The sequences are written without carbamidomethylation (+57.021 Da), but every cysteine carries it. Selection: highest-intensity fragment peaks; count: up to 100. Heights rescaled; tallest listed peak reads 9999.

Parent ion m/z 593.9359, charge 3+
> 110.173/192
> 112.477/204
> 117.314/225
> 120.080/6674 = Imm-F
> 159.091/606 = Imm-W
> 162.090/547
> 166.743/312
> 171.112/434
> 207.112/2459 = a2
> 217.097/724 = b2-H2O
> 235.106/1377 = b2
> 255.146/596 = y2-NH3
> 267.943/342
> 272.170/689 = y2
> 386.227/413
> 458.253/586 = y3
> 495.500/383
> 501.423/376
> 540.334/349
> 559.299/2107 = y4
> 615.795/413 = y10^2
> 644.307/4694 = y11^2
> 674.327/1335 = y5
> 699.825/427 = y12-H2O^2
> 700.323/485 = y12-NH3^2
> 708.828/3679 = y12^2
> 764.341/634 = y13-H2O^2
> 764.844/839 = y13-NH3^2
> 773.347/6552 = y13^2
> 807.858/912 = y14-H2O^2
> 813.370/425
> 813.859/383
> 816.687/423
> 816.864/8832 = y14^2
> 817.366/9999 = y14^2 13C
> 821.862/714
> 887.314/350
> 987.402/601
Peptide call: FSEEGPRSTDDTWPR 99%
Mods: none | Monoisotopic mass: 1778.7860 Da | Precursor error: -0.1 ppm | Share of listed intensity explained: 89% | Backbone bonds with an ion: 9 of 14 | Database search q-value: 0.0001 | Source protein: Rab11 family-interacting protein 5 (RAB11FIP5, Q9BXF6) | Residues: 375-389 | Protein's organism: Homo sapiens | Neutral mass: 1778.786 Da | Residues the ladder does not order: P6-D10, P14-R15

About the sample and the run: organism=Homo sapiens. Enzymatic digestion was performed using trypsin. The instrument in this experiment was Orbitrap Eclipse; ions were fragmented by HCD.